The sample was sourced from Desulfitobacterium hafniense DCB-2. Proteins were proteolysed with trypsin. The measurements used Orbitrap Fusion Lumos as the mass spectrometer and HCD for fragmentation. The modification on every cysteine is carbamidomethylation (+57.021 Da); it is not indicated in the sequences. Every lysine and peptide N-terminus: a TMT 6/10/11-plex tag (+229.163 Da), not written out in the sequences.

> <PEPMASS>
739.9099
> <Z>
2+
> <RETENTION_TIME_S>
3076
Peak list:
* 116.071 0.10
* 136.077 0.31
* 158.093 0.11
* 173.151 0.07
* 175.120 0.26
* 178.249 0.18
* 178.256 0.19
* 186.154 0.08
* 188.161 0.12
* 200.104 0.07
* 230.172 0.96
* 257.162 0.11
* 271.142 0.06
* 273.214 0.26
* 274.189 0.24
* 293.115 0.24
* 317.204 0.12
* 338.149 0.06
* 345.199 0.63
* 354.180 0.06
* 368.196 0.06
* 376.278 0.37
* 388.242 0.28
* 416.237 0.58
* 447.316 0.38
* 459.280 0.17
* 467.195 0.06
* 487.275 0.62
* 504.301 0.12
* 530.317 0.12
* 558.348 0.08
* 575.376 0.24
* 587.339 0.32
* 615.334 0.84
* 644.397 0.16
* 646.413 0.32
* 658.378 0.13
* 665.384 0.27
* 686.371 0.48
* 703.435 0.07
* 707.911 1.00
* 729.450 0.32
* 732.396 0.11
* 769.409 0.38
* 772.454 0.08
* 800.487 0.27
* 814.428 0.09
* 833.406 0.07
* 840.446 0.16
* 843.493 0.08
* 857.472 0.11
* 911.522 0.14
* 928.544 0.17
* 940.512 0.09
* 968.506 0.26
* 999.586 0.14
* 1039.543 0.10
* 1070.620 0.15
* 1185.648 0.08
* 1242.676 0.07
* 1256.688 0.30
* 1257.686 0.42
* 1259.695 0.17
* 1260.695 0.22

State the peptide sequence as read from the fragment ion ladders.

The precursor is at m/z 739.9099, its charge is 2+, and its neutral mass is 1477.805 Da.

Series: y; read from: C-terminus; start: water plus a proton (19.018):
y1 376.278: +357.260 = K(+229.16)
y2 447.316: +71.038 = A
y3 575.376: +128.060 = Q
y4 646.413: +71.037 = A
What is left from the last y ion to MH+: 832.40 = a gap of unknown composition

b ladder, starting at 1.007 for a proton, read from the N-terminus:
b1 345.199: +344.192 = D with the terminal +229.16
b2 416.237: +71.038 = A
b3 487.275: +71.038 = A
b4 615.334: +128.059 = Q
b5 686.371: +71.037 = A
b6 833.406: +147.035 = M(+15.99)

Peptide match DAAQAM(+15.99)AQAK; calc. mass 1477.796 Da.

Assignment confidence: near certain, 99%
Ions assigned: 230.172 = tag ion; 271.142 = internal AAQ; 317.204 = a1; 345.199 = b1; 376.278 = y1; 388.242 = a2; 416.237 = b2; 447.316 = y2; 459.280 = a3; 487.275 = b3; 558.348 = y3-NH3; 575.376 = y3; 587.339 = a4; 615.334 = b4; 646.413 = y4; 658.378 = a5; 686.371 = b5; 707.911 = p-CH4SO++; 729.450 = y5-CH4SO; 769.409 = b6-CH4SO; 800.487 = y6-CH4SO; 833.406 = b6; 840.446 = b7-CH4SO; 928.544 = y7-CH4SO; 968.506 = b8-CH4SO; 999.586 = y8-CH4SO; 1039.543 = b9-CH4SO; 1070.620 = y9-CH4SO